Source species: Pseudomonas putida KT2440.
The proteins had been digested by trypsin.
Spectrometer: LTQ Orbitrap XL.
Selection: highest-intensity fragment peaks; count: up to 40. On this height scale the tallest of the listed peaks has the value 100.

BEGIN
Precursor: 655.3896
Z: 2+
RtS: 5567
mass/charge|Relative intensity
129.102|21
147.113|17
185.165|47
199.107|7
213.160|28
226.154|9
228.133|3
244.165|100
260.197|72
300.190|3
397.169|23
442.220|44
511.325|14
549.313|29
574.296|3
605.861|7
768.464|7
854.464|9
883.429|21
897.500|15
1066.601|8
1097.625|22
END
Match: VLSLEEKPAVPK
Certainty: firm
Calculated mass: 1308.7653 Da
Protein match: Glucose-1-phosphate thymidylyltransferase (rfbA, Q88LZ3)
Protein positions: 156-167
Taxon: Pseudomonas putida
Measured neutral mass: 1308.765 Da
Fragment assignments: 147.113 [y1], 244.165 [y2], 511.325 [y5], 768.464 [y7], 897.500 [y8], 1097.625 [y10], 549.313 [y10^2], 605.861 [y11^2], 213.160 [b2], 300.190 [b3], 1066.601 [b10], 129.102 [y1-H2O], 226.154 [y2-H2O], 185.165 [a2]